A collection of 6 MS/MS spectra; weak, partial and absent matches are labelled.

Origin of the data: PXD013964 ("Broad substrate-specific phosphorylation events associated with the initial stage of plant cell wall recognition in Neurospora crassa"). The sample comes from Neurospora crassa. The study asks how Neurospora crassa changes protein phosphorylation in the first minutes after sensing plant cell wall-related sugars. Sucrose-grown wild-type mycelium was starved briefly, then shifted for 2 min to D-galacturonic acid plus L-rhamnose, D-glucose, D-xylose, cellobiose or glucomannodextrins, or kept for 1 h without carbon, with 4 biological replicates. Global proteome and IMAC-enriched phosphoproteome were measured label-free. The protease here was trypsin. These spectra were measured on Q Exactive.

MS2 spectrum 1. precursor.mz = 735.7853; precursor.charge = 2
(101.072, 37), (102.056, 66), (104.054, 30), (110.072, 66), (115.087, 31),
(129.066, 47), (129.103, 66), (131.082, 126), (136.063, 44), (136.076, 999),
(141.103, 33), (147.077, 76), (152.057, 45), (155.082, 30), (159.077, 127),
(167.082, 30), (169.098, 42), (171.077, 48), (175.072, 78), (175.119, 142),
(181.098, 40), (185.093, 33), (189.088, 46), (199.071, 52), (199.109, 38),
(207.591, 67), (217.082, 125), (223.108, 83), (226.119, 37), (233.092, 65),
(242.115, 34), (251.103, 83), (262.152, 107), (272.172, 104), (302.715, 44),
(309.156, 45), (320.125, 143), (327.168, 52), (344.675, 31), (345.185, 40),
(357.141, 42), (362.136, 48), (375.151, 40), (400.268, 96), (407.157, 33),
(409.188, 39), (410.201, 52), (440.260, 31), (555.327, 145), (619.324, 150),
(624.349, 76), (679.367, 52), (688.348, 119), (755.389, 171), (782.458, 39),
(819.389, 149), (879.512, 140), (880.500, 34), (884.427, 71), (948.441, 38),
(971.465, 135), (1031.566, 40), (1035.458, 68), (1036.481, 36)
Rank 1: SSYSEMS[Phospho]PLM[Oxidation]SR - 99%
Fragment assignments: 136.076: imm. Y, 619.324: y5, 819.389: y7-H3PO4, 555.327: y5-CH4SO, 320.125: b3-H2O, 175.119: y1, 217.082: int(SE), 688.348: y6-H3PO4, 262.152: y2, 223.108: int(SY-CO), 251.103: int(SY), 175.072: b2, 147.077: a2, 1035.458: y9-H3PO4, 102.056: imm. E, 233.092: int(SY-H2O), 199.071: int(SE-H2O), 410.201: y7-H3PO4^2, 189.088: int(SE-CO), 409.188: y3, 407.157: b4-H2O, 344.675: y6-H3PO4^2, 104.054: imm. M

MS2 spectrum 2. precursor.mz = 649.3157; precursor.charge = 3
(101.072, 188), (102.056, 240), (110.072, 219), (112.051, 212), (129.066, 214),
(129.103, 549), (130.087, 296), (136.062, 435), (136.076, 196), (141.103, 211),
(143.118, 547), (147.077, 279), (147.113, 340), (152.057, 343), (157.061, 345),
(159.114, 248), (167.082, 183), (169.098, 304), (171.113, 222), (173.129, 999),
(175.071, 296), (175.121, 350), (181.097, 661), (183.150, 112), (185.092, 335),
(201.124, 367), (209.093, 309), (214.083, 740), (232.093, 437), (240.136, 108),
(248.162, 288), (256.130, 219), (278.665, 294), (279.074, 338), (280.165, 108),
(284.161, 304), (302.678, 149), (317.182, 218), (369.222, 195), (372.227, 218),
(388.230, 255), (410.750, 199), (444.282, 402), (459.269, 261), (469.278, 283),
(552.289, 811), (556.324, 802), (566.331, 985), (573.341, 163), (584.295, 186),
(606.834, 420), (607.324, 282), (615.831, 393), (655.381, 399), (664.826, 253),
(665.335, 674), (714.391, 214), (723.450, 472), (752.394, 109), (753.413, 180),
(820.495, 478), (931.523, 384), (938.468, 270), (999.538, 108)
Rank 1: SSGLSSVPASRPSS[Phospho]PPPGAK - 70%; SSGLSSVPASRPS[Phospho]SPPPGAK - 15%; SSGLSSVPAS[Phospho]RPSSPPPGAK - 5%
Too few site-determining ions to place the modification firmly.
Fragment assignments, taking the likeliest candidate: 566.331: y6, 214.083: b3-H2O, 129.103: y1-H2O, 232.093: b3, 615.831: y13-H3PO4^2, 201.124: y2-NH3, 157.061: b2-H2O, 147.113: y1, 284.161: int(SVP), 130.087: y1-NH3, 175.071: b2, 469.278: y5, 607.324: b13^2, 147.077: a2, 664.826: y13^2, 256.130: int(PAS), 372.227: y4, 752.394: y16-H3PO4^2

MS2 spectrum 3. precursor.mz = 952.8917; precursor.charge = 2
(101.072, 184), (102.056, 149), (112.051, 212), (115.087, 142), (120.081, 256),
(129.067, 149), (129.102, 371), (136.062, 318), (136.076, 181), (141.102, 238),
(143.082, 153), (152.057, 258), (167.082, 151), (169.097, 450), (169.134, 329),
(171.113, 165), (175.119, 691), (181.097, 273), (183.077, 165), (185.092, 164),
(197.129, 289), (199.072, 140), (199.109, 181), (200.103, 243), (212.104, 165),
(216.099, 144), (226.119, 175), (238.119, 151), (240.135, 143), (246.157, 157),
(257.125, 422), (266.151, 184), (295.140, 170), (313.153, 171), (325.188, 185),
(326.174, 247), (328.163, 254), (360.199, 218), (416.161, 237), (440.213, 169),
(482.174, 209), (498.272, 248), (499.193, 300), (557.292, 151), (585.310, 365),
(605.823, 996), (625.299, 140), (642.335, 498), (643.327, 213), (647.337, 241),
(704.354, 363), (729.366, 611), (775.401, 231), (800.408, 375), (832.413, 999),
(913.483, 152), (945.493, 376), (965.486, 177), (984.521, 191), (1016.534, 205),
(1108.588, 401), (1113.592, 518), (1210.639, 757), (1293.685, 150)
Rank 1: S[Phospho]MTNT[Phospho]PPALGAGGMVNAR - 65%; SMT[Phospho]NT[Phospho]PPALGAGGMVNAR - 30%
Too few site-determining ions to place the modification firmly.
Fragment assignments, taking the likeliest candidate: 832.413: y9, 605.823: y13^2, 1210.639: y13, 175.119: y1, 1113.592: y12, 945.493: y10, 704.354: y7, 647.337: y6, 416.161: b4-H3PO4, 775.401: y8, 360.199: y3, 1016.534: y11, 266.151: int(PPA), 246.157: y2, 557.292: y12^2, 1293.685: y14-H3PO4

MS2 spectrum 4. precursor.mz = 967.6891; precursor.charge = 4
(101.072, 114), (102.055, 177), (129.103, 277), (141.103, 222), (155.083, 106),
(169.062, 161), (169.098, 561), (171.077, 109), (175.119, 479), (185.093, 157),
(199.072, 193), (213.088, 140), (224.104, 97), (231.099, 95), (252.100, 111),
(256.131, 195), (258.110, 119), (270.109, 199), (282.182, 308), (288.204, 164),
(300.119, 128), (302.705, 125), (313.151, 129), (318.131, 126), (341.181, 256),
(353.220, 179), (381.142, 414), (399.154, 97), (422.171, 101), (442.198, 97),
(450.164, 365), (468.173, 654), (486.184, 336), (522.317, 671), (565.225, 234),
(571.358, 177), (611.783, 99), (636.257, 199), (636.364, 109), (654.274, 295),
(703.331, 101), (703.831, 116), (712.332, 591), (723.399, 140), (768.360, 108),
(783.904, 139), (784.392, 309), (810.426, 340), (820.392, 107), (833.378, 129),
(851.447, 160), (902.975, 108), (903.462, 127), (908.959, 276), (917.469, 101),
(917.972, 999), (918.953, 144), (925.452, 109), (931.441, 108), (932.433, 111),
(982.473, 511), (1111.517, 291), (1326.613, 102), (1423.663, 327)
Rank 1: [Gln->pyro-Glu]-QGTESPALATSST[Phospho]PDKPASLAAGNEPSQEGDSSNPHIR - 35%; [Gln->pyro-Glu]-QGTESPALATSSTPDKPAS[Phospho]LAAGNEPSQEGDSSNPHIR - 15%; [Gln->pyro-Glu]-QGTESPALATSS[Phospho]TPDKPASLAAGNEPSQEGDSSNPHIR - 15%; [Gln->pyro-Glu]-QGTESPALATS[Phospho]STPDKPASLAAGNEPSQEGDSSNPHIR - 15%; something unlisted - 20%
Too few site-determining ions to place the modification firmly.
Fragment assignments, taking the likeliest candidate: 522.317: y4, 468.173: b5-H2O, 712.332: y13^2, 169.098: int(PA), 982.473: y9, 175.119: y1, 381.142: b4-H2O, 810.426: y7, 486.184: b5, 1423.663: y13, 282.182: int(PAL), 654.274: b7, 1111.517: y10, 341.181: int(PDK), 565.225: b6-H2O, 141.103: int(PA-CO), 636.257: b7-H2O, 270.109: b3, 256.131: int(SPA), 353.220: int(PALA), 102.055: imm. E, 288.204: y2, 169.062: b2, 185.093: int(SP), 213.088: int(PD), 723.399: y6, 313.151: int(PSQ), 300.119: int(TES-H2O), 318.131: int(TES), 258.110: int(QE), 703.831: y13-H2O^2 isotope, 101.072: imm. Q, 252.100: b3-H2O, 925.452: y8, 636.364: y5, 820.392: b9-H2O, 1326.613: y12, 703.331: y13-H2O^2, 611.783: y11-NH3^2, 399.154: b4, 442.198: int(EPSQ), 231.099: int(TE)

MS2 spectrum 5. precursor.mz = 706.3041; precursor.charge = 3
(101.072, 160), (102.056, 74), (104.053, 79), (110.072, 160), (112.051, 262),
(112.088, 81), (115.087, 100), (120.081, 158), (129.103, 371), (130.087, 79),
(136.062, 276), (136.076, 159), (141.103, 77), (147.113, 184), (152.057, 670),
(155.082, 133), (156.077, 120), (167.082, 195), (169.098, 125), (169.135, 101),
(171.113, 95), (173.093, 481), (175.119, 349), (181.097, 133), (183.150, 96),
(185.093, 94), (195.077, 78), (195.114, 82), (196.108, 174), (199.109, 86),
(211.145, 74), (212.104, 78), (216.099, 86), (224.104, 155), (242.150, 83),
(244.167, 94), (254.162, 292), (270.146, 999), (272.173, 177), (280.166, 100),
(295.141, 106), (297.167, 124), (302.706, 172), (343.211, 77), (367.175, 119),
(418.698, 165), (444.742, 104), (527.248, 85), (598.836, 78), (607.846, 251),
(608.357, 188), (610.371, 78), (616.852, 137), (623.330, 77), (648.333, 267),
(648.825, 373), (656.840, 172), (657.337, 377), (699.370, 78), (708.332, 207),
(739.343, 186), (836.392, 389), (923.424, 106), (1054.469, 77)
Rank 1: GS[Phospho]PPTASGALQM[Oxidation]SPGYENTR - 65%; GSPPTAS[Phospho]GALQM[Oxidation]SPGYENTR - 15%; GSPPT[Phospho]ASGALQM[Oxidation]SPGYENTR - 5%; something unlisted - 15%
Too few site-determining ions to place the modification firmly.
Fragment assignments, taking the likeliest candidate: 836.392: y7, 175.119: y1, 708.332: b9-H3PO4, 739.343: y6, 418.698: y7^2, 101.072: imm. Q, 136.076: imm. Y, 224.104: b3-H3PO4, 923.424: y8, 112.088: imm. R-NH3, 104.053: imm. M, 102.056: imm. E

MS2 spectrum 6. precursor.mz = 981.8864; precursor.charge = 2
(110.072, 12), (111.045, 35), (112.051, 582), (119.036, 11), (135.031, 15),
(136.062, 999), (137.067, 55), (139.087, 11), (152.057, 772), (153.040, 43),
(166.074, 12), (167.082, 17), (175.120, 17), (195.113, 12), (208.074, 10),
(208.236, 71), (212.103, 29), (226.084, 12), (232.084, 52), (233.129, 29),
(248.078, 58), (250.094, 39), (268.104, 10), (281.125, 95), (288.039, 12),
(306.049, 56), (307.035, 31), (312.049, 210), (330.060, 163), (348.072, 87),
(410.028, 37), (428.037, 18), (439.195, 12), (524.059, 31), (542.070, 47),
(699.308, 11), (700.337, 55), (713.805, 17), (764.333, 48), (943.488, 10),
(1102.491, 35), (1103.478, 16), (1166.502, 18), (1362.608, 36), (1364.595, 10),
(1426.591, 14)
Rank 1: SAS[Phospho]PNPYGGSSNPGSM[Oxidation]NSR - 35%; S[Phospho]ASPNPYGGSSNPGSM[Oxidation]NSR - 25%; something unlisted - 40%
Too few site-determining ions to place the modification firmly.
Fragment assignments, taking the likeliest candidate: 700.337: y7-CH4SO, 764.333: y7, 1362.608: y14-CH4SO, 1102.491: y12-CH4SO, 1166.502: y12, 175.120: y1, 713.805: y14^2, 1426.591: y14, 439.195: b5-H3PO4, 699.308: b7-H3PO4